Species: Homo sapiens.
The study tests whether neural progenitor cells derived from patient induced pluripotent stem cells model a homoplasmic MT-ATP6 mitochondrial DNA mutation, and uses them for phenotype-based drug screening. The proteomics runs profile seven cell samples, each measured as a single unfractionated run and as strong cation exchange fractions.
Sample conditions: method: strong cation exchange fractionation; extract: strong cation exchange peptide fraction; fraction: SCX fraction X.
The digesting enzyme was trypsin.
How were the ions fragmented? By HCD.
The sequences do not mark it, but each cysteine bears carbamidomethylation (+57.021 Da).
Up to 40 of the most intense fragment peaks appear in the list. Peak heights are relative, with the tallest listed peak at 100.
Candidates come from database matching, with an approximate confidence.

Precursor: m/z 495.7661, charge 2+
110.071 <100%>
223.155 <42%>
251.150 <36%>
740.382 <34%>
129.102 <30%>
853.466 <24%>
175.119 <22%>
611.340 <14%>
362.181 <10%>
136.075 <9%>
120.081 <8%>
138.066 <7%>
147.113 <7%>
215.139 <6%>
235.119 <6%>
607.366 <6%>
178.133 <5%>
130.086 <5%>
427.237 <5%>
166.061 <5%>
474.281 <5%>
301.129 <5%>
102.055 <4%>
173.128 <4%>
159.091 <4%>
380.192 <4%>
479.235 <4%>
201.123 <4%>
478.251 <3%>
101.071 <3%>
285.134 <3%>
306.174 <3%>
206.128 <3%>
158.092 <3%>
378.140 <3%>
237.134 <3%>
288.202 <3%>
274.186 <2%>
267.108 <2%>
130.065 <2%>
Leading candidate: HLEHWLR
Posterior probability: 99%
Alternative assignments: none
PTMs: none
Calculated monoisotopic mass: 989.5195 Da
Matched intensity: 70%
Measured neutral mass: 989.518 Da
Peak annotations: 110.071 is immonium H, 223.155 is a2, 251.150 is b2, 740.382 is y5, 853.466 is y6, 175.119 is y1, 611.340 is y4, 362.181 is b3-H2O, 427.237 is y6++, 474.281 is y3, 102.055 is immonium E, 159.091 is immonium W, 380.192 is b3, 306.174 is y4++, 158.092 is y1-NH3, 288.202 is y2, 267.108 is internal EH